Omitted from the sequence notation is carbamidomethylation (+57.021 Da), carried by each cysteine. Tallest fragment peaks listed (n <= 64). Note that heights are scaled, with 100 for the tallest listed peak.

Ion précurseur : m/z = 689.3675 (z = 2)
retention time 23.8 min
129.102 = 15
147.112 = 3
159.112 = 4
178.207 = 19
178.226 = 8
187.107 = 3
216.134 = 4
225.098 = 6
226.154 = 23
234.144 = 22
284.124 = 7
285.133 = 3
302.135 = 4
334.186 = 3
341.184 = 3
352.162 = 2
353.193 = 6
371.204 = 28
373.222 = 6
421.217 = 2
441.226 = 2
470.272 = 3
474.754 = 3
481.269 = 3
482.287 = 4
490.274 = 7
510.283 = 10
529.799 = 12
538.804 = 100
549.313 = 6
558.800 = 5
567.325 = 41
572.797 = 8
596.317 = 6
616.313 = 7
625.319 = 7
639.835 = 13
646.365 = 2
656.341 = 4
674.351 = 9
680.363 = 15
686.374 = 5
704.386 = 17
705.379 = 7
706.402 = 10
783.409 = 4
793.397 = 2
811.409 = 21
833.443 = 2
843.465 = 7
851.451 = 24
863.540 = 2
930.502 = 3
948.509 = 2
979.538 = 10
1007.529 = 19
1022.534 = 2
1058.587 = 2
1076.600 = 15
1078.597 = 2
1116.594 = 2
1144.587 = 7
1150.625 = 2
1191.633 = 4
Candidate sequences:
1. VSDPKFHPVHSK (99%)
Modified residues: none
Share of listed intensity explained: 87%
Cleavages seen: 11 of 11
Neutral mass: 1376.720 Da
Order not shown by the fragments: none
Ions assigned:
y(1)-H2O	129.102
y(1)	147.112
a(2)	159.112
b(2)	187.107
y(2)-H2O	216.134
internal HS	225.098
internal PK	226.154
y(2)	234.144
b(3)-H2O	284.124
internal FH	285.133
b(3)	302.135
internal HPV	334.186
internal DPK	341.184
y(3)-H2O	353.193
y(3)	371.204
internal PKF	373.222
internal PVHS	421.217
y(4)	470.272
y(8)-H2O 2+	481.269
y(8) 2+	490.274
internal PKFH	510.283
y(9)-H2O 2+	529.799
y(9) 2+	538.804
y(5)-H2O	549.313
y(5)	567.325
b(10) 2+	572.797
y(10) 2+	596.317
b(11) 2+	616.313
y(11) 2+	639.835
b(6)-H2O	656.341
b(6)	674.351
precursor-H2O 2+	680.363
y(6)-H2O	686.374
y(6)	704.386
internal PKFHPV	706.402
a(7)	783.409
b(7)-H2O	793.397
b(7)	811.409
y(7)-H2O	833.443
y(7)	851.451
y(8)	979.538
b(9)	1007.529
y(9)-H2O	1058.587
y(9)	1076.600
a(10)	1116.594
b(10)	1144.587
y(10)	1191.633

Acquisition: Biological source: Macaca mulatta. The sample: material: depleted plasma; health: cortical injury of primary motor cortex; time: 14 days after injury (before second infusion). Peptides were generated by digestion with trypsin. Data were collected with HCD fragmentation on Orbitrap Fusion Lumos.